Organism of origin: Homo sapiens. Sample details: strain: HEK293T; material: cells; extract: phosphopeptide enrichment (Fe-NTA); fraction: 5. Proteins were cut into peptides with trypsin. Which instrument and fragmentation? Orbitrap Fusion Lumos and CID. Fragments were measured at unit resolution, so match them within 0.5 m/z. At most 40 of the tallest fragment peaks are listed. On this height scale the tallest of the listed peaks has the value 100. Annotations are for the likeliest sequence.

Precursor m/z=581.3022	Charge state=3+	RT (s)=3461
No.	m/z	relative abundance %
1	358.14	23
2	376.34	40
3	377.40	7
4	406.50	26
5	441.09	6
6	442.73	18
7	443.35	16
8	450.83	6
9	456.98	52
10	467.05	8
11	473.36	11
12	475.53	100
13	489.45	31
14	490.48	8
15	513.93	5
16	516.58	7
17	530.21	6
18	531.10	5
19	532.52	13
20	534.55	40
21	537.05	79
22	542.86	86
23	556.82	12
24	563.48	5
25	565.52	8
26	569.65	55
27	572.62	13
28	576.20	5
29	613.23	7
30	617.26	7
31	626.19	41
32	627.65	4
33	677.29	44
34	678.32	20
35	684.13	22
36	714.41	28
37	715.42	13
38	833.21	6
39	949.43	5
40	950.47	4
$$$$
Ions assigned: 376.34 = y1+; 489.45 = y2+; 714.41 = y4+; 406.50 = y5++; 473.36 = b2+; 530.21 = b3+; 677.29 = b4+; 563.48 = b8++; 441.09 = y6-H3PO4++; 684.13 = b10++ or y10-NH3++; 377.40 = y1+ M+1; 490.48 = y2+ M+1; 678.32 = b4+ M+1; 715.42 = y4+ M+1
Leading candidate: [+229.1629]-ENGFSS[+79.9663]PPQIK[+229.1629]
Certainty: moderate, 70%
Not ruled out: [+229.1629]-ENGFS[+79.9663]SPPQIK[+229.1629] [very weak, 25%]
Localization is not certain.
Source protein: DNA topoisomerase 1 (TOP1, P11387)
Taxon: Homo sapiens
Measured neutral mass: 1740.885 Da